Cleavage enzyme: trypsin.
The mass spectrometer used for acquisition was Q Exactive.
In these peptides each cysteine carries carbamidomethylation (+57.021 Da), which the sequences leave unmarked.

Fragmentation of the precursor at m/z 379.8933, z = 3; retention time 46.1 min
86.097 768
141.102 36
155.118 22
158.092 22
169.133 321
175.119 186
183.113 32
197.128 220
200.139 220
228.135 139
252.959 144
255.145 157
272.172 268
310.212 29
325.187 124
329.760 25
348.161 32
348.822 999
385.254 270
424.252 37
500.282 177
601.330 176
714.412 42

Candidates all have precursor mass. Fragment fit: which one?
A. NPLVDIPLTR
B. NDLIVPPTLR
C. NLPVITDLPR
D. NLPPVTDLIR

Choose C, NLPVITDLPR. Matched fragment ions of the b and y series: 4 for A, 1 for B, 9 for C and 3 for D.

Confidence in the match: 99%
Annotation: 86.097 -> immonium L/I; 169.133 -> internal-PV-CO; 385.254 -> y3; 272.172 -> y2; 197.128 -> internal-PV; 200.139 -> a2; 175.119 -> y1; 500.282 -> y4; 601.330 -> y5; 255.145 -> y2-NH3; 228.135 -> b2; 325.187 -> b3; 714.412 -> y6; 424.252 -> b4; 310.212 -> internal-LPV; 158.092 -> y1-NH3